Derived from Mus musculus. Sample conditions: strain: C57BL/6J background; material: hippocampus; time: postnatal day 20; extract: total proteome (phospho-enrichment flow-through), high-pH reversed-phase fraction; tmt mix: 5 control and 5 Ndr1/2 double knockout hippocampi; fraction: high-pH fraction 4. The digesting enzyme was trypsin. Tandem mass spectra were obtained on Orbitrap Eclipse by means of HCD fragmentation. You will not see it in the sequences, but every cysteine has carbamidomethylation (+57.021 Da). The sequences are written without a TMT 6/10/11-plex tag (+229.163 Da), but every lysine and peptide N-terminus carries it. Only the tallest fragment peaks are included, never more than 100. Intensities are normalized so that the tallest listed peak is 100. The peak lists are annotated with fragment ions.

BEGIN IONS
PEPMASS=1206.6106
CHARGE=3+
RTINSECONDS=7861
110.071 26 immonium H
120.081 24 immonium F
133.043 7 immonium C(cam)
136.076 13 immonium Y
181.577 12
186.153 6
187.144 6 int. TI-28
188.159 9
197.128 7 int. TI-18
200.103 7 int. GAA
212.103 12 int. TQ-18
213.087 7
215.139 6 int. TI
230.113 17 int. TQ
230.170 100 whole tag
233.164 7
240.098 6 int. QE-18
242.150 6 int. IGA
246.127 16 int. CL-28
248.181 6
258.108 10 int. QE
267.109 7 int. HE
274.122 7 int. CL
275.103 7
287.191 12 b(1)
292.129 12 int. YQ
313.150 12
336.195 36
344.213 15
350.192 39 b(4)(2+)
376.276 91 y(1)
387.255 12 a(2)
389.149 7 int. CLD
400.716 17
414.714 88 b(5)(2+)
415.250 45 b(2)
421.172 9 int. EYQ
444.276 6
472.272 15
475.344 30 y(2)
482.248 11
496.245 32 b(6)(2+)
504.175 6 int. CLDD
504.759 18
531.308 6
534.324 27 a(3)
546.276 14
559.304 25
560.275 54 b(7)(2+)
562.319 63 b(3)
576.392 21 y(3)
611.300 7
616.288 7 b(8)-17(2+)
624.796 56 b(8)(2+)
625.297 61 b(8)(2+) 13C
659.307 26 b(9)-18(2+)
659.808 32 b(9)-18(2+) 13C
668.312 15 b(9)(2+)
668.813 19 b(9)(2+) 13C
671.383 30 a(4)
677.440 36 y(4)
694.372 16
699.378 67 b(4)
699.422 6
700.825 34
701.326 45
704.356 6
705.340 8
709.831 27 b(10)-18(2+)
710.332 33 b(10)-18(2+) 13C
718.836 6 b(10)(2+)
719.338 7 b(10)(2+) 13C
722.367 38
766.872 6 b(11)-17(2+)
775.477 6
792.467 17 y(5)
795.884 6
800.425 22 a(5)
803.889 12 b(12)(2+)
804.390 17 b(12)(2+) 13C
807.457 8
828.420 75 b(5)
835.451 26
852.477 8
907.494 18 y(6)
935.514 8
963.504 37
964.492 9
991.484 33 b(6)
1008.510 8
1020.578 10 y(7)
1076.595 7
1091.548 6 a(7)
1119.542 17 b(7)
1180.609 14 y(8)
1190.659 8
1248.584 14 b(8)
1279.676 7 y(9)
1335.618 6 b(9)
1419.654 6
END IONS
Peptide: GQFHEYQESTIGAAFLTQTVCLDDTTVK
Confidence: near certain
Mods: only the fixed ones | Elemental formula: C154[13C]8H251N37[15N]2O52S | Explained intensity: 74% | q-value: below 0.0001 | From protein: Ras-related protein Rab-5C (Rab5c, P35278) | Taxon: Mus musculus | Order not fixed by the main ion series: I11-G12, A13-T19